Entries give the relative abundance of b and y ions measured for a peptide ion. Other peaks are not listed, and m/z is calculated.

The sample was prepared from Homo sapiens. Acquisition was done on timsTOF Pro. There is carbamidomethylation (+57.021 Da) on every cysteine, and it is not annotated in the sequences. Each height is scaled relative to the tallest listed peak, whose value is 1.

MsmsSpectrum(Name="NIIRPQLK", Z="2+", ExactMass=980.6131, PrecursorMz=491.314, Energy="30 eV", mass=[754.493,497.319,641.409,722.431,485.308,341.218,228.134,867.577,260.197,388.255,835.515,594.372], relInt=[1.000,0.404,0.356,0.351,0.306,0.243,0.187,0.169,0.135,0.130,0.098,0.085], ion=["y(6)","b(4)","y(5)","b(6)","y(4)","b(3)","b(2)","y(7)","y(2)","y(3)","b(7)","b(5)"])

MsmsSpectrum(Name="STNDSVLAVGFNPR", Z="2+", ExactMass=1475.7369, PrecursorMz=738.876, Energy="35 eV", mass=[590.305,873.494,760.410,689.373,717.341,386.215,272.172,1059.595,418.157,788.378,505.189,972.562,533.283,887.447,604.257,1174.621,1288.664], relInt=[1.000,0.712,0.587,0.456,0.244,0.206,0.203,0.198,0.177,0.157,0.140,0.099,0.076,0.076,0.061,0.061,0.035], ion=["y(5)","y(8)","y(7)","y(6)","b(7)","y(3)","y(2)","y(10)","b(4)","b(8)","b(5)","y(9)","y(4)","b(9)","b(6)","y(11)","y(12)"])

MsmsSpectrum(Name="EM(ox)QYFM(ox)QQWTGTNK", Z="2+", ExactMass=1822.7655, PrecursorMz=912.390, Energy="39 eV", mass=[520.273,419.225,706.352,405.144,962.469,568.207,834.410,261.156,1109.504,715.276,1256.573,277.085,990.370,862.311,362.203,1304.507,1118.428,1405.555,1419.636,1547.695], relInt=[1.000,0.896,0.698,0.474,0.354,0.281,0.281,0.247,0.246,0.198,0.197,0.178,0.108,0.099,0.091,0.073,0.068,0.055,0.037,0.033], ion=["y(5)","y(4)","y(6)","b(3)","y(8)","b(4)","y(7)","y(2)","y(9)","b(5)","y(10)","b(2)","b(7)","b(6)","y(3)","b(9)","b(8)","b(10)","y(11)","y(12)"])

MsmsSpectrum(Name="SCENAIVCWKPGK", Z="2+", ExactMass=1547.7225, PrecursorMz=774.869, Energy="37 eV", mass=[775.392,429.282,675.277,562.193,987.544,774.345,301.187,874.460,1058.582,491.155,615.361], relInt=[1.000,0.993,0.497,0.461,0.420,0.413,0.266,0.259,0.210,0.154,0.084], ion=["y(6)","y(4)","b(6)","b(5)","y(8)","b(7)","y(3)","y(7)","y(9)","b(4)","y(5)"])

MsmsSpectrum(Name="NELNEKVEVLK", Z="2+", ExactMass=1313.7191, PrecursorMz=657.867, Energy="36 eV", mass=[357.177,244.093,260.197,587.376,359.265,488.308,1071.641,600.262,844.514,1055.537,728.357,958.557,1168.621,956.468,827.426,1200.683,715.471], relInt=[1.000,0.987,0.832,0.805,0.691,0.510,0.470,0.456,0.389,0.389,0.349,0.322,0.309,0.302,0.154,0.141,0.074], ion=["b(3)","b(2)","y(2)","y(5)","y(3)","y(4)","y(9)","b(5)","y(7)","b(9)","b(6)","y(8)","b(10)","b(8)","b(7)","y(10)","y(6)"])

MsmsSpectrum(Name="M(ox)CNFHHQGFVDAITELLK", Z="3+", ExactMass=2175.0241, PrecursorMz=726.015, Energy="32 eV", mass=[958.925,486.184,588.229,260.197,877.965,637.763,804.431,1015.002,1015.467,787.492,308.073,514.695,422.116,730.795,569.185,902.519,902.383,373.281,1175.451,603.371,1205.678,735.901,716.455,695.277,1148.656,843.302,1001.588], relInt=[1.000,0.939,0.817,0.713,0.687,0.652,0.565,0.522,0.513,0.496,0.487,0.487,0.469,0.469,0.452,0.443,0.409,0.374,0.374,0.339,0.313,0.261,0.252,0.200,0.174,0.113,0.087], ion=["b(16)^2+","b(7)^2+","b(9)^2+","y(2)","y(15)^2+","b(10)^2+","y(14)^2+","y(17)^2+","b(17)^2+","y(7)","b(2)","b(8)^2+","b(3)","b(12)^2+","b(4)","y(8)","b(15)^2+","y(3)","b(9)","y(5)","y(11)","y(13)^2+","y(6)","b(11)^2+","y(10)","b(6)","y(9)"])

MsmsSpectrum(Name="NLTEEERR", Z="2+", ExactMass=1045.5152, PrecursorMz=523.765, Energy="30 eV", mass=[458.225,716.310,589.305,718.348,331.220,872.411,460.263,819.396,329.182,932.480], relInt=[1.000,0.626,0.600,0.496,0.452,0.452,0.443,0.365,0.348,0.209], ion=["b(4)","b(6)","y(4)","y(5)","y(2)","b(7)","y(3)","y(6)","b(3)","y(7)"])

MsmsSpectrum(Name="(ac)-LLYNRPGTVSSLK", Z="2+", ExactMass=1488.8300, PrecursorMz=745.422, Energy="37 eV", mass=[533.329,1343.732,702.393,788.451,269.186,944.552,347.229,434.261,1056.584,546.292,957.515,856.468,1143.616,1221.659,1230.648], relInt=[1.000,0.915,0.817,0.744,0.695,0.646,0.561,0.524,0.378,0.366,0.329,0.293,0.281,0.256,0.134], ion=["y(5)","b(12)","b(5)","y(8)","b(2)","y(9)","y(3)","y(4)","b(9)","b(4)","b(8)","b(7)","b(10)","y(11)","b(11)"])

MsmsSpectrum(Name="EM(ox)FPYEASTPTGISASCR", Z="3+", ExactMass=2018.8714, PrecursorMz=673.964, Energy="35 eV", mass=[474.732,684.270,580.251,1072.429,750.356,277.085,493.219,693.335,813.312,750.343,948.457,1136.536,851.404], relInt=[1.000,0.820,0.798,0.730,0.596,0.562,0.551,0.540,0.540,0.483,0.405,0.382,0.270], ion=["y(9)^2+","b(5)","y(5)","b(9)","y(7)","b(2)","y(4)","y(6)","b(6)","y(14)^2+","y(9)","y(11)","y(8)"])

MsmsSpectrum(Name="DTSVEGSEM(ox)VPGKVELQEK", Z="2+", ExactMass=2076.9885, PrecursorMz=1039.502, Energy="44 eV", mass=[276.155,1027.578,676.278,805.321,517.298,404.214,532.225,952.356,1273.682,646.341,403.182,1051.425,745.409,873.504,1432.662,1126.647,1489.757,1561.705,589.246], relInt=[1.000,0.636,0.587,0.562,0.488,0.479,0.438,0.430,0.405,0.380,0.339,0.314,0.256,0.248,0.223,0.215,0.207,0.116,0.091], ion=["y(2)","y(9)","b(7)","b(8)","y(4)","y(3)","b(5)","b(9)","y(11)","y(5)","b(4)","b(10)","y(6)","y(7)","b(14)","y(10)","y(13)","b(15)","b(6)"])